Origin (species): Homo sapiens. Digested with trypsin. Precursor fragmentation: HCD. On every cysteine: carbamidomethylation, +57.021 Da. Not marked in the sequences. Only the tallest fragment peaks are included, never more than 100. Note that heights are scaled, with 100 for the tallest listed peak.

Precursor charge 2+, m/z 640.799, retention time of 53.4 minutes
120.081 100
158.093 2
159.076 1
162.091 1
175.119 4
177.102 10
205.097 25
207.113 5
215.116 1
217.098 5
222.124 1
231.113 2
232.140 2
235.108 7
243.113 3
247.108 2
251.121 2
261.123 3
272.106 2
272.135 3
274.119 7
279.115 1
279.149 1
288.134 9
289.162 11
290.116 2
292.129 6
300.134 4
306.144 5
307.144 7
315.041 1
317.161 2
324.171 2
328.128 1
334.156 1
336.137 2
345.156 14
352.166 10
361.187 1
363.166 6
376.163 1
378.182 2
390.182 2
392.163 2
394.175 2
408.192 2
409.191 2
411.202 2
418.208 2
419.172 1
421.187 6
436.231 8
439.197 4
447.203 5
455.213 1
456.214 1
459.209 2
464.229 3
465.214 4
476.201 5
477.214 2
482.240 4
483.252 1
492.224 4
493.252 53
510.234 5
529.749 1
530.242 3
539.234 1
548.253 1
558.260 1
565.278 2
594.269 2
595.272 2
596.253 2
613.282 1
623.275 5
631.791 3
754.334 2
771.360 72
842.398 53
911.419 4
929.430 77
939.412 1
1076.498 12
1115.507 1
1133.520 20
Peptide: FGFSAMFGFGGR - 99%
Modified residues: none
Formula: C61H81N15O14S
Monoisotopic mass: 1279.5808 Da
Matched intensity: 85%
Bond coverage: 10 of 11
Protein's organism: Homo sapiens
Measured neutral mass: 1279.583 Da
Peak labels:
imm(F)	120.081
y1-17	158.093
SA internal	159.076
y1	175.119
a2	177.102
b2	205.097
FS-28 internal	207.113
y2-17	215.116
FS-18 internal	217.098
y2	232.140
FS internal	235.108
MF-28 internal	251.121
SAM-18 internal	272.106
y3-17	272.135
GFS-18 internal	274.119
MF internal	279.115
FSA-18 internal	288.134
y3	289.162
SAM internal	290.116
GFS internal	292.129
FSA internal	306.144
a3	324.171
b3-18	334.156
MFG internal	336.137
b3	352.166
GFSA internal	363.166
a4	411.202
b4-18	421.187
y4	436.231
b4	439.197
y9-18(2+)	456.214
y9(2+)	465.214
a5	482.240
b5-18	492.224
y5	493.252
b5	510.234
y10-18(2+)	529.749
y10-17(2+)	530.242
y11-18(2+)	558.260
precursor-18(2+)	631.791
y7-17	754.334
y7	771.360
y8	842.398
y9-18	911.419
y9	929.430
y10	1076.498
y11-18	1115.507
y11	1133.520